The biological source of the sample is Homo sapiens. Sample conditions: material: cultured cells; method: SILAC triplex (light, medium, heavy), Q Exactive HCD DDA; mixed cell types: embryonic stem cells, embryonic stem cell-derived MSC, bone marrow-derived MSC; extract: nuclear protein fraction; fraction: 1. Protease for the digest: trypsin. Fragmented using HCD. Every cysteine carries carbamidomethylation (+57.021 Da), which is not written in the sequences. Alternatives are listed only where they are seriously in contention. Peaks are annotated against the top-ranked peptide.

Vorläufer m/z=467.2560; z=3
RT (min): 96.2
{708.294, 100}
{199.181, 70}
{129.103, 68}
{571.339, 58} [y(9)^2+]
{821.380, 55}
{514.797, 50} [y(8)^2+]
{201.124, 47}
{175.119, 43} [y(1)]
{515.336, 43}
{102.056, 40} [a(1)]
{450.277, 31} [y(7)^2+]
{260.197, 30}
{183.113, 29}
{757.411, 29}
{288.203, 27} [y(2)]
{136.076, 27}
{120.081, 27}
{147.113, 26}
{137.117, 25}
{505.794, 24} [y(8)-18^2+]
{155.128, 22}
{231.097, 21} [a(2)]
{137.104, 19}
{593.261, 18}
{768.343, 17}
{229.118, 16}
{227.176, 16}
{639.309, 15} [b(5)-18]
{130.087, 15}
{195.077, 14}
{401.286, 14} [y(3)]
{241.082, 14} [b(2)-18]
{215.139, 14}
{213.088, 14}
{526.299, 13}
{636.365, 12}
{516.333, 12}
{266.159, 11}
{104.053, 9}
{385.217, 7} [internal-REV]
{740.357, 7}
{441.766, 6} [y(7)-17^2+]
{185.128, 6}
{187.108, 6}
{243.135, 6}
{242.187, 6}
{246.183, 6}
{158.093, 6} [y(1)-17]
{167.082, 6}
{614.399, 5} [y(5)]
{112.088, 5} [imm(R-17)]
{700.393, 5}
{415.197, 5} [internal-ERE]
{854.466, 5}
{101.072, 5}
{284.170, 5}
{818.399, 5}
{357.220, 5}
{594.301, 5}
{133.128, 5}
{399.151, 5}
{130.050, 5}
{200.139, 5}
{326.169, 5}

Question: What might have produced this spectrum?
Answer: EEIEREVNILR
Probability correct: 0.99

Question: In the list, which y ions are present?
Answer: y1, y2, y3, y5, y7, y8 and y9.

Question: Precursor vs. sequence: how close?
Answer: The m/z should be 467.2562 in theory, so the error is -0.4 ppm.